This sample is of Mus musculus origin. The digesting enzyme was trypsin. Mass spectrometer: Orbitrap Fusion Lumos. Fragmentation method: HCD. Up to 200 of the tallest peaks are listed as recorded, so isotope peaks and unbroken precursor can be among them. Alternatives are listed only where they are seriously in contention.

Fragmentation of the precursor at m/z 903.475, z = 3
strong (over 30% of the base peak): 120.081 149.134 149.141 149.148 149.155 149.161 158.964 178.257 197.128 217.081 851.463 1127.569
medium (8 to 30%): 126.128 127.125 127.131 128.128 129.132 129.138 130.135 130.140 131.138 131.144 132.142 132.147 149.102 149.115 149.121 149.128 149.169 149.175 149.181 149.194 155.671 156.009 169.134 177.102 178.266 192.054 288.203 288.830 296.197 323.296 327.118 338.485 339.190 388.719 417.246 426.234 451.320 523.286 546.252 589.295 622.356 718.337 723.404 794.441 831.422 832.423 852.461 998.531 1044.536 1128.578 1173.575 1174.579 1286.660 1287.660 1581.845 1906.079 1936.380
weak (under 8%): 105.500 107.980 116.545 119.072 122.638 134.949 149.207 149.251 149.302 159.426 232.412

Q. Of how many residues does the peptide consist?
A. Residue count: 22.

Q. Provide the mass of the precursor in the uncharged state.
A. 2707.403 Da, i.e. (m/z − 1.00728) × 3.

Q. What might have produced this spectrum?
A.
* [+304.2071]-SMVTAGFEPVVIENVLEGDELR [99%]

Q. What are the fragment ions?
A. 120.081: F immonium, 126.128: tag reporter, 127.125: tag reporter, 127.131: tag reporter, 128.128: tag reporter, 129.132: tag reporter, 129.138: tag reporter, 130.135: tag reporter, 130.140: tag reporter, 131.138: tag reporter, 131.144: tag reporter, 132.142: tag reporter, 132.147: tag reporter, 288.203: y(2), 296.197: int PVV, 417.246: y(3), 523.286: b(2), 589.295: y(5), 622.356: b(3), 718.337: y(6), 723.404: b(4), 794.441: b(5), 831.422: y(7), 832.423: y(7) M+1, 851.463: b(6), 852.461: b(6) M+1, 998.531: b(7), 1044.536: y(9), 1127.569: b(8), 1128.578: b(8) M+1, 1173.575: y(10), 1174.579: y(10) M+1, 1286.660: y(11), 1287.660: y(11) M+1, 1581.845: y(14)

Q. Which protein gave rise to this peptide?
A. O-phosphoseryl-tRNA(Sec) selenium transferase (Sepsecs, Q6P6M7), residues 178 to 199.

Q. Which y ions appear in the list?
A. y2, y3, y5, y6, y7, y9, y10, y11 and y14.

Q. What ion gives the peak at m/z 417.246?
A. The signal at m/z 417.246 is annotated y(3): the last 3 residues (ELR), charge 1+.